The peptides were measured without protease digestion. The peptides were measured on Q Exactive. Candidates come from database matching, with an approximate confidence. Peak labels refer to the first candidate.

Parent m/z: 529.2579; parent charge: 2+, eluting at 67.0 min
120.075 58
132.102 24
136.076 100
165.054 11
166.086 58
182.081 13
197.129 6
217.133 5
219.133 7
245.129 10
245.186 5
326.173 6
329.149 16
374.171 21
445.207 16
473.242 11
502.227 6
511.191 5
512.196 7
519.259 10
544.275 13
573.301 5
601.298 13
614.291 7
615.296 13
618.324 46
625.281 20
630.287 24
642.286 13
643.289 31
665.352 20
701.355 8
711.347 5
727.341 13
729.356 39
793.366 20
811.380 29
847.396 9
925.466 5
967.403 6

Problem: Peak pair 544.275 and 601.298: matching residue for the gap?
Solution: Observed difference: 57.023. Matching residue: glycine (G). Residue mass: 57.021.

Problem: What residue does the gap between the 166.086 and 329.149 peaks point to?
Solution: The spacing comes out at 163.063. That corresponds to tyrosine (Y), residue mass 163.063.

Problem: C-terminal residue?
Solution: Phenylalanine, i.e. F.

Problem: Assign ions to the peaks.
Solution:
  136.076 Imm-Y
  166.086 y1
  729.356 b7
  630.287 internal-PFEAGQ
  374.171 internal-PFE
  445.207 internal-PFEA
  329.149 y2
  544.275 b5
  601.298 b6
  473.242 b4
  502.227 internal-PFEAG
  197.129 b2
  711.347 b7-H2O
  573.301 a6

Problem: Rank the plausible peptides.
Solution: VPFEAGQYF
Estimated probability: 99%

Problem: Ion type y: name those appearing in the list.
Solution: y1 and y2.

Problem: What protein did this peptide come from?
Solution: Cytochrome c oxidase assembly protein COX11, mitochondrial (COX11, Q9Y6N1), residues 204 to 212.

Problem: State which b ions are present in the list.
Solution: b2, b4, b5, b6 and b7.